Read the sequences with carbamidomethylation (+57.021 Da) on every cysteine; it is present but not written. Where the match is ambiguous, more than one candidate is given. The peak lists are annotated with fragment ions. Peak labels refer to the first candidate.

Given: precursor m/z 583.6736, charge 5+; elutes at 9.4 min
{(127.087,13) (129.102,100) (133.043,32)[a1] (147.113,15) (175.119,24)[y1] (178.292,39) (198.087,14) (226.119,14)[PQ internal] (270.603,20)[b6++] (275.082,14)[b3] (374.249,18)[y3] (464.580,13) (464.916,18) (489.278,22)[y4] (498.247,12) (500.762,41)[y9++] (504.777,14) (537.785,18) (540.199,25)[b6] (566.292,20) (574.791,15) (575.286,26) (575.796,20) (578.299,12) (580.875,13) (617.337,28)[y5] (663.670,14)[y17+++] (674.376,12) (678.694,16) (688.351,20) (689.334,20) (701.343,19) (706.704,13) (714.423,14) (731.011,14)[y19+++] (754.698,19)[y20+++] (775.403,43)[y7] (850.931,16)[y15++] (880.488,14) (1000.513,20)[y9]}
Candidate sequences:
  CGGAGHIASDCKFQRPGDPQSAQDKAR (high)
Modified residues: only the fixed ones; Calculated mass: 2913.3359 Da; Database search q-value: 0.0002; From protein: Splicing factor 1 (Sf1, Q64213); Observed mass: 2913.332 Da

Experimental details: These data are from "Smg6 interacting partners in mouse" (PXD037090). The sample was sourced from Mus musculus. Sample conditions: material: chromatoid body from testis; genotype: control (Smg6 floxed, Ngn3-Cre negative); extract: DDX4 immunoprecipitation (chromatoid body isolation). The digest was prepared with trypsin. Data were collected with HCD fragmentation on LTQ Orbitrap Elite.